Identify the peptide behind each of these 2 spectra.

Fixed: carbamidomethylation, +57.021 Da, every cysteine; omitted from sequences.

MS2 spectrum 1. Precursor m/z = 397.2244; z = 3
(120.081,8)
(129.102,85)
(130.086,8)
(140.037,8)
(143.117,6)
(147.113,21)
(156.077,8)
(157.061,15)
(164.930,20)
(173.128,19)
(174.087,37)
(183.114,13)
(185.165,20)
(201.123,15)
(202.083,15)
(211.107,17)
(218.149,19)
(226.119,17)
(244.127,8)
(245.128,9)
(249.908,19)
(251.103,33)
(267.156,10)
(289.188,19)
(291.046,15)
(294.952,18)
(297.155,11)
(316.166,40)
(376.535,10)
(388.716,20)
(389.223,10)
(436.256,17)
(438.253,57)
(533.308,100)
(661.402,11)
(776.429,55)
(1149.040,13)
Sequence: NSLVDKPFAAK
How sure: 99%
What each peak is:
533.31  y5
129.10  y1-H2O
438.25  y8(2+)
776.43  y7
316.17  int. PFA
174.09  a2
147.11  y1
388.72  y7(2+)
218.15  y2
289.19  y3
436.26  y4
202.08  b2
201.12  y2-NH3
661.40  y6
297.16  b3-H2O
267.16  y5(2+)
245.13  int. PF
244.13  int. DK
120.08  Imm-F
130.09  y1-NH3

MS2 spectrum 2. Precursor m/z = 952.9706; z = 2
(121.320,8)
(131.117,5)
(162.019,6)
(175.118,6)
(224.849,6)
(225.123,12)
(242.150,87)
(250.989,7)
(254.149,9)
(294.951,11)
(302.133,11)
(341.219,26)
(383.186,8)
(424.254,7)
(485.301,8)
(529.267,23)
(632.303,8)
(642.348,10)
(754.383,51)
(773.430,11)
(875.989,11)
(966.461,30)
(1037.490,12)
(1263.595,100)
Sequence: IQVTAEPEAPDGPAGPEAR
How sure: 90%
What each peak is:
1263.60  y13
242.15  b2
754.38  y8
966.46  y10
341.22  b3
529.27  y5
225.12  b2-NH3
1037.49  y11
302.13  int. TAE
642.35  b6
632.30  y13(2+)
424.25  b4-H2O
175.12  y1

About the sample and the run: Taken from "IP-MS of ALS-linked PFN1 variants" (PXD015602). The biological material was derived from Homo sapiens. Enzyme: trypsin. Spectra were recorded on Q Exactive using HCD fragmentation.